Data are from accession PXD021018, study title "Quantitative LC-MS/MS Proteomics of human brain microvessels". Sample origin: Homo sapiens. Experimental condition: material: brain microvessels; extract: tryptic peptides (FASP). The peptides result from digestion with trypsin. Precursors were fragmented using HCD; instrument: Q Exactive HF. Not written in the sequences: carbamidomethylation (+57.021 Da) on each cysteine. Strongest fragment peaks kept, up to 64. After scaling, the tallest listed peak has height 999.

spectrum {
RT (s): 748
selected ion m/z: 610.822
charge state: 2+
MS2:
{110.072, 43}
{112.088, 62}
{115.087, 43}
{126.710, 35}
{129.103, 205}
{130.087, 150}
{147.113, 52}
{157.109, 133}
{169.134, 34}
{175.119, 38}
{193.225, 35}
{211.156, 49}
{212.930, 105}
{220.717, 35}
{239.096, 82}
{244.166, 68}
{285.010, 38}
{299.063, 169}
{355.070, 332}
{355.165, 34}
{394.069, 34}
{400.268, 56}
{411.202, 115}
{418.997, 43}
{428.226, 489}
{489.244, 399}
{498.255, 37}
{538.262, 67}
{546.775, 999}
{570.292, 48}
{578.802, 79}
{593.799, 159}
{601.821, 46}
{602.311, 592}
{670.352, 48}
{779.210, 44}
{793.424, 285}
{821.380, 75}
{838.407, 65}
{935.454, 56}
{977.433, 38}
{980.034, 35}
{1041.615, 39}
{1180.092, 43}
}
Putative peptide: RVGDTYERPK
Confidence in the match: moderate, 65%
Close rivals: anything else - very weak, 35%
Observed mass: 1219.629 Da
Labelled peaks:
112.088,R-NH3 immonium
129.103,y1-H2O
130.087,y1-NH3
147.113,y1
244.166,y2
400.268,y3
411.202,b4-NH3
428.226,b4
489.244,b8++
601.821,precursor-H2O++
602.311,precursor-NH3++
793.424,y6
821.380,b7